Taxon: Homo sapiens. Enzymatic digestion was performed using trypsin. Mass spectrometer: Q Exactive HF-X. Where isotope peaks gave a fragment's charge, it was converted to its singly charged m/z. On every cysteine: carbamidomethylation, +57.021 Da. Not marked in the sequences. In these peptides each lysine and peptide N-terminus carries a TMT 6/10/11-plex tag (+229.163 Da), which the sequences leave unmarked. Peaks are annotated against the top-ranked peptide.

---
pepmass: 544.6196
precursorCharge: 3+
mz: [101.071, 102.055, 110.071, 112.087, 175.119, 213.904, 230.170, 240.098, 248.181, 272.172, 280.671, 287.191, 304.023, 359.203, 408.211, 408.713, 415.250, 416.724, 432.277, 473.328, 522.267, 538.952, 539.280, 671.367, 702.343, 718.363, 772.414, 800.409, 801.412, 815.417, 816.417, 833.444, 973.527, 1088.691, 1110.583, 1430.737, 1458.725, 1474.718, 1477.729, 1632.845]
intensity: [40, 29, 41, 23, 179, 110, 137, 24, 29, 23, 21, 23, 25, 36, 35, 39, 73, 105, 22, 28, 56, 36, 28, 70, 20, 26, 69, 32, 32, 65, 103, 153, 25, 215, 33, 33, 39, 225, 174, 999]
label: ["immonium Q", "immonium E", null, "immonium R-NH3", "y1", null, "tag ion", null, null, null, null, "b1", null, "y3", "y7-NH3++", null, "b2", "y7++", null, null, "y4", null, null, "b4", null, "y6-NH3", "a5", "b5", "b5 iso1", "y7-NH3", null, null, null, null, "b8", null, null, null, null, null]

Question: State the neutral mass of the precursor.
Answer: A neutral mass of 1630.837 Da follows from (m/z − 1.00728) × 3.

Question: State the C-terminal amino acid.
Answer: R, that is, arginine.

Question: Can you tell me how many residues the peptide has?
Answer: Its length is 12 residues.

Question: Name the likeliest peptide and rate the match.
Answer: GQQQEPGRYPSR, confident, 99%

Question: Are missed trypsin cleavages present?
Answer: Uncut after R8; total 1.

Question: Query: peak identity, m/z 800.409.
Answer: The peak at m/z 800.409 is the ion b5, which here means the first 5 residues (GQQQE), charge 1+.